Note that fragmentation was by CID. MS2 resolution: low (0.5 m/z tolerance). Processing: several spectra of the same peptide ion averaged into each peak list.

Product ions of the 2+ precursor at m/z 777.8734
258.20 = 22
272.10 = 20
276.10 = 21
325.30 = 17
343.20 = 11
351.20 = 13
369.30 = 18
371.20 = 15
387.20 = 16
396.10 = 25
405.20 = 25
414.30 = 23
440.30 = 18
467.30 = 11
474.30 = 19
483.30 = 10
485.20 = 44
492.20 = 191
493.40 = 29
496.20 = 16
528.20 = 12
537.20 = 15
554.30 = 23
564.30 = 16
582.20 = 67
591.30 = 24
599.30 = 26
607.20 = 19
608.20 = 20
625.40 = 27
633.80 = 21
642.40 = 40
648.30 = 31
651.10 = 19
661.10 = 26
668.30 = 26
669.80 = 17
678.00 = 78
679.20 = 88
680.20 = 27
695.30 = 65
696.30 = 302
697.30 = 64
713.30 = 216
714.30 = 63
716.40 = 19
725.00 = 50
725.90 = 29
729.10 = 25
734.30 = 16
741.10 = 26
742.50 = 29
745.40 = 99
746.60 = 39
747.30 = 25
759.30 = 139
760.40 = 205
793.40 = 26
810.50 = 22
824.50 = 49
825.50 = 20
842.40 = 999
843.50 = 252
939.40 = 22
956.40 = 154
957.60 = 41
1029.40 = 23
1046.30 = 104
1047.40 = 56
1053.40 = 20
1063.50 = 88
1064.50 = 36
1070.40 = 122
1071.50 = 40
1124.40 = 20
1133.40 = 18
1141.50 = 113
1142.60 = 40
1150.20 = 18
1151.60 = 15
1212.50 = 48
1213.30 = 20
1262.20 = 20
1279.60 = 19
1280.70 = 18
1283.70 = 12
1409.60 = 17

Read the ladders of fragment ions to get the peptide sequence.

The uncharged mass of the precursor at m/z 777.8734 (2+) is 1553.732 Da.

y ions, from the C-terminus, starting at water plus a proton (19.018):
y2 276.10: +257.08 = a gap that could be A + W, or E + K/Q, or R + T
y3 405.20: +129.10 = E
y4 492.20: +87.00 = S
y5 591.30: +99.10 = V
y6 648.30: +57.00 = G
y7 745.40: +97.10 = P
y8 842.40: +97.00 = P
y9 956.40: +114.00 = N
y10 1070.40: +114.00 = N
y11 1141.50: +71.10 = A
y12 1212.50: +71.00 = A
Beyond the last y ion, up to the whole peptide (MH+): 342.24 = a gap that could be R + W

b ions: N-terminus first, starting mass one proton (1.007):
b? 272.10: +271.09 = a gap that could be D + R
b? 414.30: +142.20 = maybe A + A
b? 485.20: +70.90 = A
b? 599.30: +114.10 = N
b? 713.30: +114.00 = N
b? 1063.50: +350.20 = residues left unassigned
b? 1279.60: +216.10 = a gap that could be C + L/I, or D + T, or E + S
Last b -> MH+ - H2O (whole peptide): 257.13 = a gap that could be A + W, or E + K/Q, or R + T

Joining the ladders at b 272.10 and y 1212.50: 71.15 = A

These steps get as far as <gap 271.09>AAANNPPGVSE<gap 257.08>, leaving the gaps open.

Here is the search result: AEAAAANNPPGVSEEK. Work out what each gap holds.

Gap 271.09 -> AEA (271.117)
Gap 257.08 -> EK (257.138)
Calculated mass 1553.732 Da; observed 1553.732 Da.

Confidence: very strong, 99%
Identified fragments:
mz,ion
258.20,y(2)-H2O
272.10,b(3)
276.10,y(2)
396.10,b(5)-H2O
405.20,y(3)
414.30,b(5)
485.20,b(6)
492.20,y(4)
493.40,y(4) isotope
582.20,b(7)-NH3
591.30,y(5)
599.30,b(7)
642.40,y(13)^2
648.30,y(6)
678.00,y(14)^2
695.30,b(8)-H2O
696.30,b(8)-NH3
697.30,b(8)-NH3 isotope
713.30,b(8)
714.30,b(8) isotope
742.50,y(15)^2
745.40,y(7)
746.60,y(7) isotope
793.40,b(9)-NH3
842.40,y(8)
843.50,y(8) isotope
939.40,y(9)-NH3
956.40,y(9)
957.60,y(9) isotope
1053.40,y(10)-NH3
1063.50,b(12)
1064.50,b(12) isotope
1070.40,y(10)
1071.50,y(10) isotope
1141.50,y(11)
1142.60,y(11) isotope
1212.50,y(12)
1213.30,y(12) isotope
1279.60,b(14)
1280.70,b(14) isotope